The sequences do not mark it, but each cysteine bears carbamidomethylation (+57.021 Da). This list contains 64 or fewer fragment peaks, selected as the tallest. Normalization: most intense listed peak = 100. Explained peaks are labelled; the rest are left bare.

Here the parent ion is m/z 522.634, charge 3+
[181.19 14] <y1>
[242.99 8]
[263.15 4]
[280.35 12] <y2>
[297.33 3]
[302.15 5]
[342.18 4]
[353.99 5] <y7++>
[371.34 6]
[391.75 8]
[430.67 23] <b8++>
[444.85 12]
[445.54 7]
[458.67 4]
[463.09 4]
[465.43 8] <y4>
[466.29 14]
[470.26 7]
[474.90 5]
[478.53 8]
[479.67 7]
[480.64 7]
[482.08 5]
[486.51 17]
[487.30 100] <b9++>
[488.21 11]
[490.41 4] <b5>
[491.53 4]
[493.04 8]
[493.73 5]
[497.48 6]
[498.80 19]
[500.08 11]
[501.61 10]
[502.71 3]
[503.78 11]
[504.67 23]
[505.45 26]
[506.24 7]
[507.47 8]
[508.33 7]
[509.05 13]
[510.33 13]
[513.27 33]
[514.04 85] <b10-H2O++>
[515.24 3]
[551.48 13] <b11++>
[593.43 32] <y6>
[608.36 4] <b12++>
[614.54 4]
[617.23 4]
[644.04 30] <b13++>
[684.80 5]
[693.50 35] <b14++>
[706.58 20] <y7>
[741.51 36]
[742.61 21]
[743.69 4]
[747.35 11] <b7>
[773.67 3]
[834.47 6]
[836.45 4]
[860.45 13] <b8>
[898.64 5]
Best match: HAPLAEQILAGNAVR[+6.0201]
Assignment confidence: 99%
Next best: none
Modifications: a heavy SILAC label on R15
Monoisotopic mass: 1564.8781 Da
Matched intensity: 47%
Cleavages seen: 8 of 14
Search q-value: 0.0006
Protein match: Bystin (Bysl, O54825)
Neutral mass: 1564.880 Da
Residues whose order the peaks leave open: H1-A5, E6-Q7, A10-G11

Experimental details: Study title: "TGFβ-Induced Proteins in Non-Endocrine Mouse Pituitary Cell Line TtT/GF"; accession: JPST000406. The origin of the sample is Mus musculus. Recorded for this sample: strain: TtT/GF; material: cultured cells; silac mix: vehicle (light) and TGFβ (heavy); fraction: fraction 13. The proteins had been digested by trypsin. The mass spectrometer used for acquisition was LTQ Orbitrap. Expect fragment mass errors of up to 0.5 m/z.